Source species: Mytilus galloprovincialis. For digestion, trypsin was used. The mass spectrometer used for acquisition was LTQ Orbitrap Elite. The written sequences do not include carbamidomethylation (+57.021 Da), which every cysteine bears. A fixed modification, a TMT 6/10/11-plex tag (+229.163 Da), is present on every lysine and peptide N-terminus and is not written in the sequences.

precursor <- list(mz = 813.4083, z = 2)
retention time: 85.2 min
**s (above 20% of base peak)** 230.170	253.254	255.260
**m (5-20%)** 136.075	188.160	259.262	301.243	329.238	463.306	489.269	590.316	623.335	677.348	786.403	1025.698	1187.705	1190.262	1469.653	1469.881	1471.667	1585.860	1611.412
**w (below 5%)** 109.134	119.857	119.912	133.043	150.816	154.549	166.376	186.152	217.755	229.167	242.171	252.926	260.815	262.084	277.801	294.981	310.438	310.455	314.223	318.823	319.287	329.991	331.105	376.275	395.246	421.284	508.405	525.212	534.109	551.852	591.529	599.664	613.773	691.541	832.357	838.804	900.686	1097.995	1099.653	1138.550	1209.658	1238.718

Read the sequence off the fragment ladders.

A precursor at m/z 813.4083 with charge 2+ means a neutral mass of 1624.802 Da.

We read the y series from the C-terminus, starting from water plus a proton (19.018):
y1 376.275: +357.257 = K(+229.16)
y2 463.306: +87.031 = S
y3 623.335: +160.029 = C(+57.02)
y4 786.403: +163.068 = Y
From the final y ion to the whole peptide (MH+): 839.41 = an unread stretch

b ions in order from the N-terminus, measured from a proton (1.007):
b1 329.238: +328.231 = V with the terminal +229.16
b2 489.269: +160.031 = C(+57.02)
b3 590.316: +101.047 = T
b4 677.348: +87.032 = S

Given the precursor mass, the b ion at 677.348 and the y ion at 786.403 break bonds that are 163.07 apart: Y

For the matched peptide, VCTSYYCSK, the calculated mass is 1624.799 Da.

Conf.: 99%
Identified fragments: 133.043 -> imm C(cam), 136.075 -> imm Y, 230.170 -> cleaved tag, 301.243 -> a1, 329.238 -> b1, 376.275 -> y1, 463.306 -> y2, 489.269 -> b2, 590.316 -> b3, 623.335 -> y3, 677.348 -> b4, 786.403 -> y4